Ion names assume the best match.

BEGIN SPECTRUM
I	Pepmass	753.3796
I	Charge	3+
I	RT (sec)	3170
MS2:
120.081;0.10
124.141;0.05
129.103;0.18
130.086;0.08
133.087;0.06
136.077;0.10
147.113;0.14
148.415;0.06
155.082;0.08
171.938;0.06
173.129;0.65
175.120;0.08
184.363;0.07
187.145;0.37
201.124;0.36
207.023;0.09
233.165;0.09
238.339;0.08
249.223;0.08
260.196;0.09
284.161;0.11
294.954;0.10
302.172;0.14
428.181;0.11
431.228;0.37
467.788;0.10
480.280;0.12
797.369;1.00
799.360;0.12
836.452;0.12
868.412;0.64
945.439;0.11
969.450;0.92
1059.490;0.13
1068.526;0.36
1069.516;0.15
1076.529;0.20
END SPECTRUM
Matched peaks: y1 +K 147.113, y2 +I 260.196, y4 +GY 480.280, y7 +SDD 797.369, y8 +A 868.412, y9 +T 969.450, y10 +V 1068.526, b2 +SL 201.124, b3 +T 302.172, b10 1076.529, y1-H2O 129.103, y1-NH3 130.086, b3-H2O 284.161, b4-H2O 431.228, b9-H2O 945.439, b10-NH3 1059.490, a2 173.129, int. PDSQ 428.181, immonium F 120.081, immonium Y 136.077
Suggested sequence: SLTFSPDSQLLVTASDDGYIK with an M+1 precursor
Certainty: 0.90
Modified residues: none | Molecular formula: C100H157N23O36 | Intensity explained: 77% | Bonds covered: 10 of 20 | Protein: Superkiller complex protein 8 (SKIC8, Q9GZS3) | Location: 195-215

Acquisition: Origin (species): Homo sapiens. Digestion: trypsin. Frag. method: HCD.